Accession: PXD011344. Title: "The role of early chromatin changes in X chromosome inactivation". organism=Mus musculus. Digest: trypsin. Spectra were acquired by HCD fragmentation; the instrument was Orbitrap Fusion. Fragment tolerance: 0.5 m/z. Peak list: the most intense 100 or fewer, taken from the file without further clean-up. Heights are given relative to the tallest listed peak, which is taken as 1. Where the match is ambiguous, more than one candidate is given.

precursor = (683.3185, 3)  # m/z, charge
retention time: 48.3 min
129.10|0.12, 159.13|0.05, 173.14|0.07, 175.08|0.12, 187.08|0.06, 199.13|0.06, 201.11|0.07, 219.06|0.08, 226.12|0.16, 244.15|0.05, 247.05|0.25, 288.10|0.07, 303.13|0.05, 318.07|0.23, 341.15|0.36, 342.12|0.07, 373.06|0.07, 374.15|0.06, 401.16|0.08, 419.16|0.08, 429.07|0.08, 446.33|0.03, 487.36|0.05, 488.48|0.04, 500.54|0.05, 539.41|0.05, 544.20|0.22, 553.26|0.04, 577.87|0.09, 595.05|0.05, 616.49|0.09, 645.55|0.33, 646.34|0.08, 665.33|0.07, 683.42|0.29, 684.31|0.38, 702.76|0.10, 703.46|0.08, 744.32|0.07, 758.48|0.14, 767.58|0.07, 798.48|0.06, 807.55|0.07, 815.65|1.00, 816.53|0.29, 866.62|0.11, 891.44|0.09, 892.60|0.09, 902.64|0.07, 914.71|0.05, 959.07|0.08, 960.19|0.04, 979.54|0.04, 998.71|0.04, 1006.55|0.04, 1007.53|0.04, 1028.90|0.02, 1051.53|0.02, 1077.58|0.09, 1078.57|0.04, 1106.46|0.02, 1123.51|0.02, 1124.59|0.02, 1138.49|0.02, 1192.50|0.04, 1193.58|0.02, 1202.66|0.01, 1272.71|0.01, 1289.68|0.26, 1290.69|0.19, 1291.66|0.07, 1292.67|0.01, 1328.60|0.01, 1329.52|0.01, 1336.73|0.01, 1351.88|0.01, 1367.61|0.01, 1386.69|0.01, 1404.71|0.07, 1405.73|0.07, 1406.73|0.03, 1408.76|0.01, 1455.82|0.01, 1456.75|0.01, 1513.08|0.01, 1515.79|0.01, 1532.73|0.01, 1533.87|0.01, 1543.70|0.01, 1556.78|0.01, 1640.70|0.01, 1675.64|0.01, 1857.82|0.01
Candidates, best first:
#1 MDATPQDPDADFQELAKR	0.99
Mods: none
Elemental formula: C86H134N24O32S
Calculated monoisotopic mass: 2046.9317 Da
Cleavages seen: 16 of 17
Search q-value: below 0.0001
Protein: RIKEN cDNA 2900026A02 gene (2900026A02Rik, A0A1B0GR85)
Measured neutral mass: 2046.934 Da
Marked peaks: 175.08 y1, 219.06 a2, 244.15 y4++, 247.05 b2, 303.13 y2, 318.07 b3, 401.16 b4-H2O, 419.16 b4, 446.33 y7++, 487.36 y4, 539.41 y9++, 544.20 y14+++, 577.87 y15+++, 616.49 y5, 645.55 y11++, 702.76 y12++, 744.32 y6, 815.65 y14++, 891.44 y7, 892.60 y16-H2O++, 959.07 y17++, 1006.55 y8, 1077.58 y9, 1078.57 y9 isotope, 1192.50 y10, 1193.58 y10 isotope, 1289.68 y11, 1290.69 y11 isotope, 1404.71 y12, 1405.73 y12 isotope, 1532.73 y13, 1533.87 y13 isotope